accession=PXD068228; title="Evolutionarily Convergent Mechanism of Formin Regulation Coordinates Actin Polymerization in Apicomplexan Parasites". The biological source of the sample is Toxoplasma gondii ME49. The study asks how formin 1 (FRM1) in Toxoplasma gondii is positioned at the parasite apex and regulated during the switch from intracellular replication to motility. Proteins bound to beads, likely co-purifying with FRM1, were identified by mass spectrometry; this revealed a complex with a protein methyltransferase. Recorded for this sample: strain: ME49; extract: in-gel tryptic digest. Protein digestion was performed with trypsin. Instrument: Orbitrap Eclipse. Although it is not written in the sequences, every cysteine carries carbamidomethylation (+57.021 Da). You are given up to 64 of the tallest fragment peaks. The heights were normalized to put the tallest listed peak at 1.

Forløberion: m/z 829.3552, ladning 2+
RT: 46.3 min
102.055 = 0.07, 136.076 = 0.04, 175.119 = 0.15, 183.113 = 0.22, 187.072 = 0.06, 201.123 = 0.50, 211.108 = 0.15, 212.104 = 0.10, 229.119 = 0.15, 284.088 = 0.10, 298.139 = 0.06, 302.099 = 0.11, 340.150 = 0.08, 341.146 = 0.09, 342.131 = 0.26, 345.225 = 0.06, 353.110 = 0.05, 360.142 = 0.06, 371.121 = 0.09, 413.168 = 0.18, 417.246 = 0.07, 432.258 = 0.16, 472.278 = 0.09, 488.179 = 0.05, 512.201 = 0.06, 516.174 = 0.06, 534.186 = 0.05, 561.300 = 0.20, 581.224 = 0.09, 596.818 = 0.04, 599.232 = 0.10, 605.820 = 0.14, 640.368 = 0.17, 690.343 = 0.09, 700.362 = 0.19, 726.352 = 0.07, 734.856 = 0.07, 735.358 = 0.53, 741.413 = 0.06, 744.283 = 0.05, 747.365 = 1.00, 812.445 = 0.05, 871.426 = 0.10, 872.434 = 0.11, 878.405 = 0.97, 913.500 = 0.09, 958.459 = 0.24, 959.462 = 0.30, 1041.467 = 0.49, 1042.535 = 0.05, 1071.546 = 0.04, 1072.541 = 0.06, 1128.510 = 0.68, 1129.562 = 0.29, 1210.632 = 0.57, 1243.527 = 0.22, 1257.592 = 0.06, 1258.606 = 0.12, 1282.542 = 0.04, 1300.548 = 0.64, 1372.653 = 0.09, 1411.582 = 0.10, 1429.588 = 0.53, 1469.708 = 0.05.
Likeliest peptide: EVEGDSYMGEESGIR (0.99)
Elemental formula: C67H104N18O29S | Calculated monoisotopic mass: 1656.6937 Da | Error: +1.3 ppm | Explained intensity: 57% | Backbone bonds with an ion: 12 of 14 | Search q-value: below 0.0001 | Protein: Sas10 C-terminal domain-containing protein (TGME49_316900, S8EQE2) | Position in protein: 776-790 | Taxon: Toxoplasma gondii | Observed mass: 1656.696 Da
Explained peaks: 102.06 [a1], 136.08 [Imm-Y], 175.12 [y1], 187.07 [EG internal], 201.12 [a2], 211.11 [b2-H2O], 229.12 [b2], 284.09 [EGD-H2O internal], 302.10 [EGD internal], 340.15 [b3-H2O], 345.23 [y3], 432.26 [y4], 512.20 [b5-H2O], 561.30 [y5], 599.23 [b6-H2O], 690.34 [y6], 747.37 [y7], 878.41 [y8], 1041.47 [y9], 1128.51 [y10], 1243.53 [y11], 1282.54 [y12-H2O], 1300.55 [y12], 1411.58 [y13-H2O], 1429.59 [y13]